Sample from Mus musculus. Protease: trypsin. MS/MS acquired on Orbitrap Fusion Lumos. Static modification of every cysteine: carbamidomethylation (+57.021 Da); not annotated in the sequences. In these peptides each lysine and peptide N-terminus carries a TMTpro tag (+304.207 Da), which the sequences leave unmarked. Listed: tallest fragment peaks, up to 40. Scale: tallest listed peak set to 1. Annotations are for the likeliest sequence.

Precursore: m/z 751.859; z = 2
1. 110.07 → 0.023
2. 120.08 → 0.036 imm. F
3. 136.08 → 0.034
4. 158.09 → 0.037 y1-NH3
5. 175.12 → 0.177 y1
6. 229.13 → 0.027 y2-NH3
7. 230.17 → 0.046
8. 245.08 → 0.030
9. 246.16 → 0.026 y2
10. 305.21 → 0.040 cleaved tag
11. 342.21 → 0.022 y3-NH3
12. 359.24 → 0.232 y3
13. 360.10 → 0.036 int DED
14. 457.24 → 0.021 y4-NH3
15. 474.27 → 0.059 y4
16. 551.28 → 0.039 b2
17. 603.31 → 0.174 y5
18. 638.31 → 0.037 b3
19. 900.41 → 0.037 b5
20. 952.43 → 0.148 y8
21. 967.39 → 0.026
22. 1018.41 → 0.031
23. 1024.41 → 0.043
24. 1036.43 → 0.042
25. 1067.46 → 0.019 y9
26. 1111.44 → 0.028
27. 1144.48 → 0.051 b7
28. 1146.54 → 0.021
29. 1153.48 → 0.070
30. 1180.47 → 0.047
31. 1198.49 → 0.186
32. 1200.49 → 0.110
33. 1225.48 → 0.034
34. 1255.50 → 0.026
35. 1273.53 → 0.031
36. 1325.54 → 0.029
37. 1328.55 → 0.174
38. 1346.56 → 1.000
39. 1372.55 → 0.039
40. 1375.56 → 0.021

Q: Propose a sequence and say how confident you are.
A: MDSFDEDLAR (confidence 99%)

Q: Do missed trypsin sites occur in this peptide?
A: Missed sites: 0.

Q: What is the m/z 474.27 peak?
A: m/z 474.27 corresponds to y4, i.e. the last 4 residues (DLAR), charge 1+.

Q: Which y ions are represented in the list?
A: y1, y2, y3, y4, y5, y8 and y9.